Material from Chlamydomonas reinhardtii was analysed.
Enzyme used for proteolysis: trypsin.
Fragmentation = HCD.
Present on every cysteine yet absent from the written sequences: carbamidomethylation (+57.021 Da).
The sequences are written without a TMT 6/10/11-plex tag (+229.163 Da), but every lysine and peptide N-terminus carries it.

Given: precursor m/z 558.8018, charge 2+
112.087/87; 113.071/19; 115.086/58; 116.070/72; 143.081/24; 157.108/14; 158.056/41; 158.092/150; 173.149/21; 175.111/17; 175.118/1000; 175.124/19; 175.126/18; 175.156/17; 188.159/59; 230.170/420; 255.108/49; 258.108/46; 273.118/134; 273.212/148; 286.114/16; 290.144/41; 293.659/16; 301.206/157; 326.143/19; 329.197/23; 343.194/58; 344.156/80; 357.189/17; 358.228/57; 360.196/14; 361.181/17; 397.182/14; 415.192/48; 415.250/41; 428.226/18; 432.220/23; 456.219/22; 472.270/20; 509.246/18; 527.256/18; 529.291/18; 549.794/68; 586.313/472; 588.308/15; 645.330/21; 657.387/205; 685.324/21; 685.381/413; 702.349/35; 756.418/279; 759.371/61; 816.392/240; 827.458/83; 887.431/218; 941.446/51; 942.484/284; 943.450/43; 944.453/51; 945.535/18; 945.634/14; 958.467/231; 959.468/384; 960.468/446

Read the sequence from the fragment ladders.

Precursor neutral mass is 1115.589 Da (m/z 558.8018, charge state 2+).

y ions in order from the C-terminus, measured from water plus a proton (19.018):
y1 175.118: +156.100 = R
y2 290.144: +115.026 = D
y3 361.181: +71.037 = A
y4 432.220: +71.039 = A
y 588.308: +156.088 = perhaps R, or G + V (order unknown)
y 645.330: +57.022 = G
y 702.349: +57.019 = G
y 759.371: +57.022 = G
y 816.392: +57.021 = G
Subtracting the last y ion from MH+: 300.20 = A with the terminal +229.16

The b ions, taken from the N-terminus, build up from a proton (1.007):
b1 301.206: +300.199 = A with the terminal +229.16
b2 358.228: +57.022 = G
b3 415.250: +57.022 = G
b4 472.270: +57.020 = G
b5 529.291: +57.021 = G
b6 586.313: +57.022 = G
b7 685.381: +99.068 = V
b8 756.418: +71.037 = A
b9 827.458: +71.040 = A
b10 942.484: +115.026 = D
How far from the last b ion to MH+ minus water? 156.10 = R

Peptide matched to the spectrum: AGGGGGVAADR, computed mass 1115.589 Da.

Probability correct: 99%
Peaks accounted for:
112.087  imm. R-NH3
115.086  int. AA-CO
143.081  int. AA
157.108  y1-H2O
158.092  y1-NH3
175.118  y1
230.170  cleaved tag
258.108  int. AAD
273.118  y2-NH3
273.212  a1
290.144  y2
301.206  b1
344.156  y3-NH3
358.228  b2
361.181  y3
415.192  y4-NH3
415.250  b3
432.220  y4
472.270  b4
529.291  b5
549.794  precursor-H2O++
586.313  b6
588.308  y6
645.330  y7
657.387  a7
685.324  y8-NH3
685.381  b7
702.349  y8
756.418  b8
759.371  y9
816.392  y10
827.458  b9
942.484  b10